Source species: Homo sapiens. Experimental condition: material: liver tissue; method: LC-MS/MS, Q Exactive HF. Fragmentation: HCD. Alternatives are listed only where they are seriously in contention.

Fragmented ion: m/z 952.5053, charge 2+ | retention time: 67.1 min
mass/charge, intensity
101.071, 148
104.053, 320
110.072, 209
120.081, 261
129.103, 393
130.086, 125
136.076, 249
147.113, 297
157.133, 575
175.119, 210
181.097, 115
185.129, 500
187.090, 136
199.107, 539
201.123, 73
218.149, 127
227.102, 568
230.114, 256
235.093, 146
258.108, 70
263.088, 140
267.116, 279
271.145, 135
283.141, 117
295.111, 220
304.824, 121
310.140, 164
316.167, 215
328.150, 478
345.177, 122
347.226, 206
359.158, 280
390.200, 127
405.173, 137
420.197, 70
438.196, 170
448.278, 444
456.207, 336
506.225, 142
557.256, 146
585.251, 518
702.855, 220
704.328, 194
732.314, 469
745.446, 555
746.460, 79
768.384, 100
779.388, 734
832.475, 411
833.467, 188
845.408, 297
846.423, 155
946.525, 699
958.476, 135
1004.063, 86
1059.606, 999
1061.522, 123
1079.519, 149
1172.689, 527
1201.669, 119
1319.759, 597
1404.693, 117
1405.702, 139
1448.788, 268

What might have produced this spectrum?
* PETQEFILNSPTVTSIK: 0.99

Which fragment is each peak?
{"y1 +K": 147.113, "y3 +SI": 347.226, "y4 +T": 448.278, "y7 +PTV": 745.446, "y8 +S": 832.475, "y9 +N": 946.525, "y10 +L": 1059.606, "y11 +I": 1172.689, "y12 +F": 1319.759, "y13 +E": 1448.788, "b2 +PE": 227.102, "b3 +T": 328.150, "b4 +Q": 456.207, "b5 +E": 585.251, "b6 +F": 732.314, "b7 +I": 845.408, "b8 +L": 958.476, "y1-H2O": 129.103, "y1-NH3": 130.086, "b3-H2O": 310.140, "b4-H2O": 438.196, "a2": 199.107, "a5": 557.256, "a6": 704.328, "internal TV": 201.123, "internal TQ": 230.114, "internal QE": 258.108, "internal ETQ": 359.158, "internal EFI": 390.200, "internal TQEF": 506.225, "imm. Q": 101.071, "imm. F": 120.081}

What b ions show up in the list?
b2, b3, b4, b5, b6, b7 and b8.

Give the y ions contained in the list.
y1, y3, y4, y7, y8, y9, y10, y11, y12 and y13.

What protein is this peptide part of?
Peroxisomal acyl-coenzyme A oxidase 1 (ACOX1, Q15067), residues 158 to 174.

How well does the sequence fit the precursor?
Error in ppm: +1.1 (calculated m/z 952.5042).